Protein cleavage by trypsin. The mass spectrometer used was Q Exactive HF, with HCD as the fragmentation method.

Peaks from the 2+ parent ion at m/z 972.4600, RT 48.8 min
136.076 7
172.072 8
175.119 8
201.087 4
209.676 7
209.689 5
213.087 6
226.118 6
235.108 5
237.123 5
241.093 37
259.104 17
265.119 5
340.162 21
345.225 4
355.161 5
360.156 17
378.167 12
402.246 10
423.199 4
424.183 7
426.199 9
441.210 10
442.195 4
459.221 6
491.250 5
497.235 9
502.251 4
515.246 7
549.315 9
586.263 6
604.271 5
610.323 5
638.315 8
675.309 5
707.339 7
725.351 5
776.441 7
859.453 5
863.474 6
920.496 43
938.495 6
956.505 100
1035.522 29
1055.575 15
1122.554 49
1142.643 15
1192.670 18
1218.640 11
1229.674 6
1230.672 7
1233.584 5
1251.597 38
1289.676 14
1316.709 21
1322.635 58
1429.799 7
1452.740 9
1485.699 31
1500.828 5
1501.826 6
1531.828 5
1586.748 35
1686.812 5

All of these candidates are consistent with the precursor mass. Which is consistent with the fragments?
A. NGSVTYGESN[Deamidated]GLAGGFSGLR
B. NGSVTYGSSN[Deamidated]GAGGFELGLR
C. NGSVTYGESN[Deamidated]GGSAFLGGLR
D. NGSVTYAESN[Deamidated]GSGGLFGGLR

Answer: D
b and y ions matched to peaks: 8 for A, 8 for B, 9 for C and 16 for D.

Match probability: 99%
What each peak is: 1322.635 y14, 1122.554 y12, 920.496 y10, 1251.597 y13, 241.093 b3-H2O, 1586.748 y16, 1485.699 y15, 1035.522 y11, 340.162 b4-H2O, 259.104 b3, 441.210 b5-H2O, 402.246 y4, 549.315 y5, 172.072 b2, 175.119 y1, 136.076 immonium Y, 776.441 y8, 863.474 y9, 459.221 b5, 1233.584 y13-H2O, 604.271 b6-H2O, 235.108 YA internal, 265.119 TY internal, 675.309 b7-H2O, 237.123 TY-CO internal, 201.087 AE internal, 442.195 b5-NH3, 345.225 y3